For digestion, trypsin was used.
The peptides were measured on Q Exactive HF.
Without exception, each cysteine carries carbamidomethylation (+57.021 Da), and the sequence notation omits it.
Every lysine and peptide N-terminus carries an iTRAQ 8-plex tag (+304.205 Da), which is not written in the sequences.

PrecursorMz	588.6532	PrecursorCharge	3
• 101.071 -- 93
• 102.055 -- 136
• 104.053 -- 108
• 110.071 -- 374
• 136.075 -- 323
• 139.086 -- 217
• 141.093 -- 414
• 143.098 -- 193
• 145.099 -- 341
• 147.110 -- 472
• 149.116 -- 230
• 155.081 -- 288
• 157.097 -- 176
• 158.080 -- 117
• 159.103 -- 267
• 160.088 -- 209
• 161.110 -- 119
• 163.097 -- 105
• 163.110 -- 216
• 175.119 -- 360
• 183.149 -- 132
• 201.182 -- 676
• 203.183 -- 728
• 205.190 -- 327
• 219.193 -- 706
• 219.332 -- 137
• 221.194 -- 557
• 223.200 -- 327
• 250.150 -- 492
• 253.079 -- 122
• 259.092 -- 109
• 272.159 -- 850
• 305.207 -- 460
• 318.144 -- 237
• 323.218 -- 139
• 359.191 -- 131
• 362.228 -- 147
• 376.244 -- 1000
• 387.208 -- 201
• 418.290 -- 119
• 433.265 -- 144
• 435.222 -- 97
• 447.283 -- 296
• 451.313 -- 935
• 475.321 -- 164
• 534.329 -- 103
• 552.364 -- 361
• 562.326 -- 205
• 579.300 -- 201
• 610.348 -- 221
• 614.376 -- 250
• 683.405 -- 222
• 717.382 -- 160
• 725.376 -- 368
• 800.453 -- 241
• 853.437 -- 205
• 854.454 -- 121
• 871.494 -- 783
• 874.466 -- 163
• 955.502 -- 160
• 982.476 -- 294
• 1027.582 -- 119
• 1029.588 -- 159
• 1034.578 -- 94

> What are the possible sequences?
AAYDQEVMTK - 0.99

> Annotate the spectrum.
immonium Q 101.071; immonium E 102.055; immonium M 104.053; immonium Y 136.075; b1 376.244; b2 447.283; y1 451.313; y2 552.364; b3 610.348; y3 683.405; b4 725.376; b5 853.437; b6 982.476

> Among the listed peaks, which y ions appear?
y1, y2 and y3.

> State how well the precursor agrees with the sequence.
Against the calculated m/z of 588.6534, the error is -0.4 ppm.

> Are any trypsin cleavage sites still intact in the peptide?
It has none.

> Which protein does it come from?
Flotillin-1 (C7M84_012003, A0A423T0H6), residues 94 to 103.